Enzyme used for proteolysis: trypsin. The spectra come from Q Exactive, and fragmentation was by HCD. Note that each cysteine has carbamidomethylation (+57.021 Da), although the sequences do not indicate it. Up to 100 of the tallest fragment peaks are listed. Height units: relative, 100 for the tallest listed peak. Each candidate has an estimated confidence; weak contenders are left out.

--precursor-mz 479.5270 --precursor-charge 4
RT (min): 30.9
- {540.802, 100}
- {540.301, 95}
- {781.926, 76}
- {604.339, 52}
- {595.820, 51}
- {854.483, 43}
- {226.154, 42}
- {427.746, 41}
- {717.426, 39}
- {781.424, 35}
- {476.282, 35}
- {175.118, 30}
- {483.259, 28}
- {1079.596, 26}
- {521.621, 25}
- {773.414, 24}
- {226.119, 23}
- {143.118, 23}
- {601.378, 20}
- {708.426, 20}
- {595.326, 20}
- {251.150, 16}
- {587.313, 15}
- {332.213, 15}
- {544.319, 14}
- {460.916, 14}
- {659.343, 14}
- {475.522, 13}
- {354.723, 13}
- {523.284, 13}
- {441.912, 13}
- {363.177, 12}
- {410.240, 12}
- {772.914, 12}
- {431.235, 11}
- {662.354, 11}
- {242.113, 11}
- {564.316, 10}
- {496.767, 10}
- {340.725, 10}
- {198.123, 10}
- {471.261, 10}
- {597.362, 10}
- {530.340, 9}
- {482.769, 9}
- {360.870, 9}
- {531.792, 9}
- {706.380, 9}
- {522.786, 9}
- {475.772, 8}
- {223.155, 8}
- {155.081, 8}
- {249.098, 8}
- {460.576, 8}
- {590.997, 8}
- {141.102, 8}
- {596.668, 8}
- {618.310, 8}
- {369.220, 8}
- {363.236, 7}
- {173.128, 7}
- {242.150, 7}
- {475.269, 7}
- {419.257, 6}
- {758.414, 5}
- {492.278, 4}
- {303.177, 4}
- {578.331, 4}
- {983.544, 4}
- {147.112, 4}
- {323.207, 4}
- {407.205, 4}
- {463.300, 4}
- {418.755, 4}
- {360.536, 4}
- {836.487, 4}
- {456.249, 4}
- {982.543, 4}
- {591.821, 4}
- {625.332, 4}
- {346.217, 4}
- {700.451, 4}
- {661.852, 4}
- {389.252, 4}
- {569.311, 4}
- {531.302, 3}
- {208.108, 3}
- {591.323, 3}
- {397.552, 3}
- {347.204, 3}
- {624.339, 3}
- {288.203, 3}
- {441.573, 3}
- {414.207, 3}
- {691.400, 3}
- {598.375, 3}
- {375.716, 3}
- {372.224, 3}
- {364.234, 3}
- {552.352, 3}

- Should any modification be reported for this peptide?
  None.

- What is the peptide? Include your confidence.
  KPKPGSLQPQHLQSTIR - very strong

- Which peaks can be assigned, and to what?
  155.08 → PG internal
175.12 → y1
198.12 → QP-CO internal
223.16 → HL-CO internal
226.12 → QP internal
226.15 → b2
242.11 → PGS internal
242.15 → LQ internal
251.15 → HL internal
288.20 → y2
323.21 → PKP internal
354.72 → b7(2+)
360.54 → y9(3+)
363.18 → PQH internal
372.22 → y3-NH3
389.25 → y3
410.24 → b8-NH3(2+)
418.76 → b8(2+)
427.75 → y7(2+)
475.27 → precursor-NH3(4+)
475.52 → precursor-NH3(4+) isotope
475.77 → precursor-NH3(4+) 2nd isotope
476.28 → y4
482.77 → y8-H2O(2+)
483.26 → y8-NH3(2+)
531.30 → b10(2+)
531.79 → y9-NH3(2+)
540.30 → y9(2+)
540.80 → y9(2+) isotope
578.33 → b6-NH3
587.31 → y5-NH3
591.32 → b11-NH3(2+)
591.82 → b11-NH3(2+) isotope
595.33 → y10-H2O(2+)
595.82 → y10-NH3(2+)
604.34 → y5
717.43 → y6
772.91 → y14-NH3(2+)
781.42 → y14(2+)
854.48 → y7
982.54 → y8
983.54 → y8 isotope
1079.60 → y9

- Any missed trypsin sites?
  No missed cleavages.

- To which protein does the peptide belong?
  Bromodomain adjacent to zinc finger domain protein 2A (Baz2a, Q91YE5), residues 1184 to 1200.